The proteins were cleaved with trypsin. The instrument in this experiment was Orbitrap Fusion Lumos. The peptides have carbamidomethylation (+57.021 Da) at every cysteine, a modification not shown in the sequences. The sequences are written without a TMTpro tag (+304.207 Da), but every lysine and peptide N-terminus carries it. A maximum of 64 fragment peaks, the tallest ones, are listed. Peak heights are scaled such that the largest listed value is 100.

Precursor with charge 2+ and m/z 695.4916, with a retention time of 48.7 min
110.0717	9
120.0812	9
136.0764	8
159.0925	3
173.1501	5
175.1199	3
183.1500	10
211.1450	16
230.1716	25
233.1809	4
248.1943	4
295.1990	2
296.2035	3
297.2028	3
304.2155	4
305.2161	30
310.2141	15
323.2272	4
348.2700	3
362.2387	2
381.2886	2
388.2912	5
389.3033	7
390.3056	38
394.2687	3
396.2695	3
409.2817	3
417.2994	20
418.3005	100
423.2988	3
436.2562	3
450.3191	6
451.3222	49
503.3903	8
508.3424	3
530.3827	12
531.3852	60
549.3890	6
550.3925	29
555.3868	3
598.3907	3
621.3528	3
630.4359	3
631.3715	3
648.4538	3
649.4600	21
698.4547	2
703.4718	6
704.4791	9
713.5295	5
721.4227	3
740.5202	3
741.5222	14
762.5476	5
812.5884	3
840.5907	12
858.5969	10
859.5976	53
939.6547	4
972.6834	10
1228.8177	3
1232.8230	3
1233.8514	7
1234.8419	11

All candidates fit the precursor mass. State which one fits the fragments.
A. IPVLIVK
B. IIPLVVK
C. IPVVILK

B

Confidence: 98%
Annotation:
451.3222	y1
550.3925	y2
649.4600	y3
762.5476	y4
859.5976	y5
972.6834	y6
418.3005	b1
531.3852	b2
741.5222	b4
840.5907	b5
939.6547	b6
390.3056	a1
503.3903	a2
713.5295	a4
183.1500	internal IP-CO
211.1450	internal IP
310.2141	internal PLV
409.2817	internal PLVV
423.2988	internal IPLV
305.2161	intact tag